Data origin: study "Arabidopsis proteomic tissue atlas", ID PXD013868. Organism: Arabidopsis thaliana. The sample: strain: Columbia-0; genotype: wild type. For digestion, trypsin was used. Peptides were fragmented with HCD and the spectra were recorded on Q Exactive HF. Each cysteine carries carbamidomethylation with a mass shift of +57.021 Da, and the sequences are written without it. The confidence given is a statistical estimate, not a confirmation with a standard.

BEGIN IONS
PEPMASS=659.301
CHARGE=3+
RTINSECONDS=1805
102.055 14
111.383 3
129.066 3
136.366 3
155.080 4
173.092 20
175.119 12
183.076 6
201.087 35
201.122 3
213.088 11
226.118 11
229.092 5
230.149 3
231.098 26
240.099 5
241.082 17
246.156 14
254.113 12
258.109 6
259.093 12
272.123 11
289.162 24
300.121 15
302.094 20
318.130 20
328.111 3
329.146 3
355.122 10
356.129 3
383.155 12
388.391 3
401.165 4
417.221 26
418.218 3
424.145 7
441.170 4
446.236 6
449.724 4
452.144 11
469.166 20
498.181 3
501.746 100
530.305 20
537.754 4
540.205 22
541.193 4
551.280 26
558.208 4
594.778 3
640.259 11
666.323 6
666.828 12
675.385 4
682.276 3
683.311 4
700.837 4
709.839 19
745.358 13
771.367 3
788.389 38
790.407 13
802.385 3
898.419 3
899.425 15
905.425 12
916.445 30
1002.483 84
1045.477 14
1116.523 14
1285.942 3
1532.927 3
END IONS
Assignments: y1 +R at 175.12; y2 +A at 246.16; y4 +AE at 446.24; y6 +TK at 675.39; y7 +D at 790.41; y8 +D at 905.43; y9 +P at 1002.48; y9++ at 501.75; y10++ +V at 551.28; y12++ +TE at 666.32; y13++ +S at 709.84; y14++ +A at 745.36; y15++ +N at 802.39; b2 +EE at 259.09; b5 +NNA at 558.21; y13-H2O++ at 700.84; b2-H2O at 241.08; b3-H2O at 355.12; b4-H2O at 469.17; b5-H2O at 540.21; b5-NH3 at 541.19; a1 at 102.06; a2 at 231.10; PD internal at 213.09; NN internal at 229.09; TK internal at 230.15; STE-H2O internal at 300.12; STE internal at 318.13; PDD internal at 328.11
Peptide matches:
1) EENNASTEVPDDTKAEAR: 0.99
Mods: none | Formula: C78H126N24O36 | Calculated monoisotopic mass: 1974.8767 Da | Matched intensity: 54% | Bonds covered: 13 of 17 | Neutral mass: 1974.881 Da | Residues whose order the peaks leave open: T7-E8, T13-K14, A15-E16
Further peaks fit a co-eluting peptide: EAAEQEELQNR, charge 2, m/z 658.81; its peaks: b2 at 201.09; b3 at 272.12; y2 at 289.16; b4 at 401.17; y3 at 417.22; y4 at 530.31; y6 at 788.39; y7 at 916.45; y9 at 1116.52